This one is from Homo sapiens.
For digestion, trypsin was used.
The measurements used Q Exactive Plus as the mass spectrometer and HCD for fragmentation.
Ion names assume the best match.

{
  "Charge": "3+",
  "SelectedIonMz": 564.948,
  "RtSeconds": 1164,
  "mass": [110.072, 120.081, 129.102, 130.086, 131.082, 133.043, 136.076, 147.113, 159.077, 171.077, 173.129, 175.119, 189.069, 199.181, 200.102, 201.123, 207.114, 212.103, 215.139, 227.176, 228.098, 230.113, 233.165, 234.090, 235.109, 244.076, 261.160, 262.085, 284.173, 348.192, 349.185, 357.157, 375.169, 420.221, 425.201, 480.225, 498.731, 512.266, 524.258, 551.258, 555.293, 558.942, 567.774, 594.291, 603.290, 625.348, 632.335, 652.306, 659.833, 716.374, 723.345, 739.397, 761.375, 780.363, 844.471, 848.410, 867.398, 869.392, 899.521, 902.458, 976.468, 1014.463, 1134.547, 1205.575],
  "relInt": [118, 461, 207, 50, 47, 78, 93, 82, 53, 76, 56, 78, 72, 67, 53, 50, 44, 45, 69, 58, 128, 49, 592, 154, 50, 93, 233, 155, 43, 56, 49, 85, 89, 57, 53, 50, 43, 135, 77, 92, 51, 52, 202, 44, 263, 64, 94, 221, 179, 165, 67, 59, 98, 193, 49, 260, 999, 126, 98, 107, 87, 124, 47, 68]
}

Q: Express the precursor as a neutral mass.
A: First m/z − 1.00728, then × 3: 1691.822 Da.

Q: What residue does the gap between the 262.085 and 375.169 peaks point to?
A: Gap of 113.084 observed, consistent with residue mass 113.084 for leucine or isoleucine (L/I).

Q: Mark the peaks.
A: 603.290 (y11^2+); 848.410 (y7); 567.774 (y10^2+); 659.833 (y12^2+); 716.374 (y13^2+); 262.085 (b2); 234.090 (a2); 761.375 (y6); 632.335 (y5); 244.076 (b2-H2O); 375.169 (b3); 976.468 (y8); 357.157 (b3-H2O); 175.119 (y1); 133.043 (a1); 524.258 (y9^2+); 1205.575 (y11); 558.942 (parent-H2O^3+); 480.225 (y8-NH3^2+); 230.113 (internal ASA); 1134.547 (y10); 212.103 (internal ASA-H2O); 594.291 (y11-H2O^2+)

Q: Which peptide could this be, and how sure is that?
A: C[+57.0215]TLLASAQSEAEKER (confidence 99%)

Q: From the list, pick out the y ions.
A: y1, y5, y6, y7, y8, y9, y10, y11, y12 and y13.

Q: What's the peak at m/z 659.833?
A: m/z 659.833 is identified as y12^2+, representing the last 12 residues (LASAQSEAEKER), charge 2+.